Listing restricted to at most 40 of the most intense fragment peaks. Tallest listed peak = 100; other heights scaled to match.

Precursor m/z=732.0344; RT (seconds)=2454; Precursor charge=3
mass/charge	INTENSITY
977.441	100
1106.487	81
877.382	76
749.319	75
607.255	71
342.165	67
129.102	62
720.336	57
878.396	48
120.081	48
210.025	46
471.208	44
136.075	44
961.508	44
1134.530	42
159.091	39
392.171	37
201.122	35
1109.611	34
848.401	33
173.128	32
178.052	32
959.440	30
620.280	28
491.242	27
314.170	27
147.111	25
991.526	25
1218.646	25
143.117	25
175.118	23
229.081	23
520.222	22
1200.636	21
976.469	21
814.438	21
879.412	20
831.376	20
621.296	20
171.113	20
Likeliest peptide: KLPNTPYFVGTVQEEVGC[+57.0215]R
Reliability: 99%
Alternatives: none in contention
Formula: C97H152N26O30S; Calculated mass: 2193.0888 Da; Precursor error: -3.4 ppm; Matched intensity: 39%
Peaks accounted for:
120.081	imm F
136.075	imm Y
175.118	y1
392.171	y3
491.242	y4
620.280	y5
720.336	int. PNTPYF
749.319	y6
814.438	b7
877.382	y7
959.440	y8-NH3
961.508	b8
976.469	y8
1134.530	y10
1200.636	b11-H2O
1218.646	b11

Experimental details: Proteins were digested with trypsin. Instrument: LTQ Orbitrap Elite (fragmentation by HCD).